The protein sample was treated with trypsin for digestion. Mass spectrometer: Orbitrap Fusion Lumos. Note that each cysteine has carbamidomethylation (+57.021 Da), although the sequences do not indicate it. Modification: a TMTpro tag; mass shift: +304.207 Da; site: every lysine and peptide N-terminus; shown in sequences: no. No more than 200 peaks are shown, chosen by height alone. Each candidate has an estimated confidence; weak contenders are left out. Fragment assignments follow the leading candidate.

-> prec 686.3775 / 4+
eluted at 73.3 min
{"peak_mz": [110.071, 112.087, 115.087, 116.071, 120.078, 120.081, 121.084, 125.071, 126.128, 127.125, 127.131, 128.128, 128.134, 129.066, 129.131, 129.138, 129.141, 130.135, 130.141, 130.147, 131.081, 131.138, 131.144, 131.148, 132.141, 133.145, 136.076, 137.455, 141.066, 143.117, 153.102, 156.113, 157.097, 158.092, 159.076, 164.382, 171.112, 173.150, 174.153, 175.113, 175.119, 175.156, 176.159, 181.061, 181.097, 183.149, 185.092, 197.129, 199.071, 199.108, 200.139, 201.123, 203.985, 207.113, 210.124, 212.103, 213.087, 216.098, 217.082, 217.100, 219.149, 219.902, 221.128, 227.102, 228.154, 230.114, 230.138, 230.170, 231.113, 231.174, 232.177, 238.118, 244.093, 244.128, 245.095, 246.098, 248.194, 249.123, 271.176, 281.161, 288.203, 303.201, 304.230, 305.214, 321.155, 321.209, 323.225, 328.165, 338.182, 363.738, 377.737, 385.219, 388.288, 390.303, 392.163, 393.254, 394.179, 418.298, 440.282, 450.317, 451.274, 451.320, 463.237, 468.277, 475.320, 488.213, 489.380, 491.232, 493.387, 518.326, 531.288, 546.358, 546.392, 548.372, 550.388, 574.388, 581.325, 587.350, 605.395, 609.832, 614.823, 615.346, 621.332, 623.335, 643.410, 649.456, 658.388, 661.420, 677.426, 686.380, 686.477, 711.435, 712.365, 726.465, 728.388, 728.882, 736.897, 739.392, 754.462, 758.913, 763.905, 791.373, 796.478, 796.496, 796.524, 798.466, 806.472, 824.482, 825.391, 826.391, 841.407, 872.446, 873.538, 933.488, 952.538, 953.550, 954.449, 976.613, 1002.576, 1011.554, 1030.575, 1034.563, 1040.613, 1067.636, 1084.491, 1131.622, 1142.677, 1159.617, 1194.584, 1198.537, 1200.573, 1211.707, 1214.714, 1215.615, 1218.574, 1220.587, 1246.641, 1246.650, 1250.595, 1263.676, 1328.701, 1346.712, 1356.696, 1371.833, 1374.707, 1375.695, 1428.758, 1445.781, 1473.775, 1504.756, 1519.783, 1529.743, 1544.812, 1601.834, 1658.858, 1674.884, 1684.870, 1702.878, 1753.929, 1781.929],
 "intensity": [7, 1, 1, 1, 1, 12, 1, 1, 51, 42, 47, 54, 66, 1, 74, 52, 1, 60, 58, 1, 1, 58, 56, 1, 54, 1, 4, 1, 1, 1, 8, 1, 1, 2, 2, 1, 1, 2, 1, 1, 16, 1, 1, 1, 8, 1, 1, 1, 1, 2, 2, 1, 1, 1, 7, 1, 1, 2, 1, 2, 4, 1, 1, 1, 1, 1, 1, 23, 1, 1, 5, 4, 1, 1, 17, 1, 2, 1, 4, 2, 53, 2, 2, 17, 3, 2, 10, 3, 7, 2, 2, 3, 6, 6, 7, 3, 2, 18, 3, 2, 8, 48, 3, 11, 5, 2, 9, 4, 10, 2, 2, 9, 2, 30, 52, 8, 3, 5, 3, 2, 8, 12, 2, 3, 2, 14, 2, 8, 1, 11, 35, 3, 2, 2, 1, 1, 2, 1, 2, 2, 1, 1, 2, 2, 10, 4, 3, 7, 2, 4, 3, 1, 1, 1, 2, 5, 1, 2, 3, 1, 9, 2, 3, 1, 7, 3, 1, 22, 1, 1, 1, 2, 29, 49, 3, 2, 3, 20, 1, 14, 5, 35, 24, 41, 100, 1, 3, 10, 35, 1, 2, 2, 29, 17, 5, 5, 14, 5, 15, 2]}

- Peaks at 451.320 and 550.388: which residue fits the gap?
  The difference is 99.068, which corresponds to valine (V), residue mass 99.068.

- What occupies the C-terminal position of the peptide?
  K (lysine).

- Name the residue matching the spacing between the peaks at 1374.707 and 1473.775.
  The gap equals 99.068 and corresponds to valine (V), which has a residue mass of 99.068.

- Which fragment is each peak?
  y1 451.320
y2 550.388
y3 649.456
y4 796.524
y6 1040.613
b4 754.462
b4 2+ 377.737
b5 2+ 451.274
b6 1030.575
b7 1159.617
b8 1246.650
b9 1374.707
b10 1473.775
b11 1544.812
b12 1601.834
b13 1702.878
y6-CH4SO 976.613
b8-H2O 2+ 614.823
b9-H2O 1356.696
b10-H2O 2+ 728.388
b11-H2O 2+ 763.905
b13-H2O 1684.870
b14-H2O 1781.929
a4 726.465
a6 1002.576
a7 1131.622
a9 1346.712
a10 1445.781
a13 1674.884
prec 4+ 686.380
internal-AG 129.066
internal-GT-CO 131.081
internal-GT-H2O 141.066
internal-VA-CO 143.117
internal-GT 159.076
internal-VA 171.112
internal-TP-H2O 181.097
internal-ES-H2O 199.071
internal-TP 199.108
internal-AGT-H2O 212.103
internal-SQ 216.098
internal-ES 217.082
internal-PM[Oxidation]-CO 217.100
internal-AGT 230.114
internal-PM[Oxidation] 245.095
internal-PM[Oxidation]F 392.163
internal-M[Oxidation]FV 394.179
internal-PM[Oxidation]FV 491.232
Imm-H 110.071
Imm-R-NH3 112.087
Imm-F 120.081
cleaved tag 305.214
reporter ion 126.128
reporter ion 127.125
reporter ion 127.131
reporter ion 128.128
reporter ion 128.134
reporter ion 129.131
reporter ion 129.138
reporter ion 129.141
reporter ion 130.135
reporter ion 130.141
reporter ion 130.147
reporter ion 131.138
reporter ion 131.144
reporter ion 131.148
reporter ion 132.141
reporter ion 133.145
Imm-F isotope 121.084
internal-PM[Oxidation] isotope 246.098

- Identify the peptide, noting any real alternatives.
  - RGHVFEESQVAGTPM[Oxidation]FVVK	0.99

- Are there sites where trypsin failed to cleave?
  1, C-terminal to R1.

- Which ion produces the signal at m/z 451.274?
  m/z 451.274 corresponds to b5 2+, i.e. the first 5 residues (RGHVF), charge 2+.

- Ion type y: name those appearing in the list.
  y1, y2, y3, y4 and y6.